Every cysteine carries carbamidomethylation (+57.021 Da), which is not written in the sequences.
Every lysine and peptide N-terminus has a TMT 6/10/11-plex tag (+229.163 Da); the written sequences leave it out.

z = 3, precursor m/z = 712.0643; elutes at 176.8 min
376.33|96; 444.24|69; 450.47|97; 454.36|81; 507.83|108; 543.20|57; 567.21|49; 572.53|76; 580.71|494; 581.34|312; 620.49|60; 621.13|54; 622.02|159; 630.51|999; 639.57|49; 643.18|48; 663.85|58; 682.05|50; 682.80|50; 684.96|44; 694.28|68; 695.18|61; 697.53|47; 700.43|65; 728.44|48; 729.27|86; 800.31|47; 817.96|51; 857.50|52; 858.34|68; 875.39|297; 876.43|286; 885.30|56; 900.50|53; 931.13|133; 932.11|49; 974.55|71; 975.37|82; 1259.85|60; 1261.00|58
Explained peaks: y8 = 875.39, y9 +V = 974.55, b2 +TI = 444.24, b3 +V = 543.20, b7²⁺ = 450.47, b9²⁺ +NF = 580.71, b10 +V = 1259.85, b12²⁺ +PV = 728.44, y8-NH3 = 858.34, b4 or b10²⁺ = 630.51, b10+i = 1261.00
First choice: TIVSGLVNFVPVEQFQGA [fairly confident, 90%]
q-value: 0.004; Protein's organism: Paratrimastix pyriformis; Residues the ladder does not order: T1-I2, S4-V7, N8-F9, P11-V12, E13-A18

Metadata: Organism: Paratrimastix pyriformis. Experimental condition: material: cells; tmt channels: differential centrifugation subcellular fractions (LOPIT). Digest: trypsin. Tandem mass spectra were obtained on Orbitrap Fusion by means of CID fragmentation. The fragment scans are low resolution (about ±0.5 m/z).